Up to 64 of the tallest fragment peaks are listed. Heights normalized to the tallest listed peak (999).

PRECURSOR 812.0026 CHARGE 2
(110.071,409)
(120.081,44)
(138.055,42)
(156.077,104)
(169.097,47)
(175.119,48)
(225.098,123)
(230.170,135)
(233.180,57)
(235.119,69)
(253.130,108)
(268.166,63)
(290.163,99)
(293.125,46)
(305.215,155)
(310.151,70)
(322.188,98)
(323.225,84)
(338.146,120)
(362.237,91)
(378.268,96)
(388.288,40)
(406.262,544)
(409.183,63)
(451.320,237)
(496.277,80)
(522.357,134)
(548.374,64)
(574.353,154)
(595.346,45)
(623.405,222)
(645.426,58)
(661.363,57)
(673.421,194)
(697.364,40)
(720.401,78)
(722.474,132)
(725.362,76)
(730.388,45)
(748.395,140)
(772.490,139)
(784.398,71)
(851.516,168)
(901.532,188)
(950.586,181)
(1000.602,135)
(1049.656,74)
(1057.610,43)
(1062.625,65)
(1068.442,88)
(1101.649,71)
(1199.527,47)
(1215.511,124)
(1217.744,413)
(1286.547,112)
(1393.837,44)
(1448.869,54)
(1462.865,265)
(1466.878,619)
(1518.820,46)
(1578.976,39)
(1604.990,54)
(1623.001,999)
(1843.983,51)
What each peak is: y1 +K(+304.21) (451.320) | y2 +A (522.357) | y3 +T (623.405) | y4 +V (722.474) | y5 +E (851.516) | y6 +V (950.586) | y7 +V (1049.656) | y9 +PA (1217.744) | b1 +(+304.21)-T (406.262) | b3 +PA (574.353) | b4 +V (673.421) | b5 +V (772.490) | b6 +E (901.532) | b7 +V (1000.602) | b8 +T (1101.649) | a1 (378.268) | a4 (645.426) | parent (1623.001) | internal-PAV (268.166) | internal-PAVVE (496.277) | internal-PAVVEV (595.346) | cleaved tag (305.215)
Top candidate: (+304.21)-TPAVVEVTAK(+304.21)
Conf.: 99%
Other contenders: none
Calculated monoisotopic mass: 1621.9900 Da; Share of listed intensity explained: 52%; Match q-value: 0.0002; Protein: Vexin (Vxn, A0ABK0KZ89); Residues: 133-142; Observed mass: 1621.991 Da; Order taken from the database: P2-A3

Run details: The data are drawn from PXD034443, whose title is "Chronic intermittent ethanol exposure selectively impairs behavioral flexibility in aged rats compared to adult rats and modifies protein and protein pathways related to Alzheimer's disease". The sample was sourced from Rattus norvegicus. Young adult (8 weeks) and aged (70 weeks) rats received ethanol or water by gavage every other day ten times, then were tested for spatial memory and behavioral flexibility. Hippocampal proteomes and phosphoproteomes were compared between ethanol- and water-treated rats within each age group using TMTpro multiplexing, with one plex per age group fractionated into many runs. Recorded for this sample: material: hippocampus; time: young adult (8 weeks old at start); tmt mix: ethanol gavage and water gavage rats; fraction: 5. Cleaved with trypsin. The instrument used was Q Exactive HF.